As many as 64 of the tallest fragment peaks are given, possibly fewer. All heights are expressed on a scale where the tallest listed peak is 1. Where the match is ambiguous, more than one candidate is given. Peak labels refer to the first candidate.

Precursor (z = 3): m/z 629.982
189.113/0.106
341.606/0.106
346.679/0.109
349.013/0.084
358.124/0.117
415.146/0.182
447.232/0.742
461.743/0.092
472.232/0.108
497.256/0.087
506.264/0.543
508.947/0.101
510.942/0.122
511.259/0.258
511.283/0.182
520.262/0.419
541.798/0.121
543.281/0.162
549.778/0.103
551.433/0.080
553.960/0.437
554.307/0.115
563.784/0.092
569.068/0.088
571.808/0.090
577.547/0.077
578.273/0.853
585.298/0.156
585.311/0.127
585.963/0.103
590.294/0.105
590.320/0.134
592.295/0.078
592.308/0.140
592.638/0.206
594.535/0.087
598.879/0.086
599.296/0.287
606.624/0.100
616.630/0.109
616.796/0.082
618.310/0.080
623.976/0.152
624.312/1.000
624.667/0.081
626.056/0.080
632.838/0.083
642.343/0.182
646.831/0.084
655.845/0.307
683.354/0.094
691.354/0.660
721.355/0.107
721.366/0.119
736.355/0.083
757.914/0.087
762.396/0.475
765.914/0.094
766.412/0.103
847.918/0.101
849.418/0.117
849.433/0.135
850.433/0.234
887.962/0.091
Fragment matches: 358.124 is b3, 415.146 is b4, 447.232 is y4, 510.942 is y15+++, 511.259 is b10-H2O++, 520.262 is b10++, 553.960 is y16+++, 563.784 is b11++, 578.273 is y5, 590.294 is b12-H2O++, 599.296 is b12++, 623.976 is p-H2O+++, 624.312 is p-NH3+++, 646.831 is b13-H2O++, 655.845 is b13++, 691.354 is y6, 721.355 is b14++, 762.396 is y7, 765.914 is y15++, 766.412 is y15++ iso1, 849.418 is y8, 887.962 is y17++
Match: [Acetyl]-ADEGPRKGSVSALMGRTN
Confidence in the match: 0.90
Runners-up: none
Calculated monoisotopic mass: 1886.9269 Da
From protein: Cullin-4A (Cul4a, Q3TCH7)
Protein positions: 2-19
Measured neutral mass: 1886.924 Da
Residues the ladder does not order: P5-V10, G15-N18

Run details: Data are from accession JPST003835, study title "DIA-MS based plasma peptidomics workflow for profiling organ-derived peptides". Material from Mus musculus was analysed. Recorded for this sample: material: kidney; extract: endogenous peptide extract. The experiment did not involve protease digestion of the sample. The peptides were measured on timsTOF HT.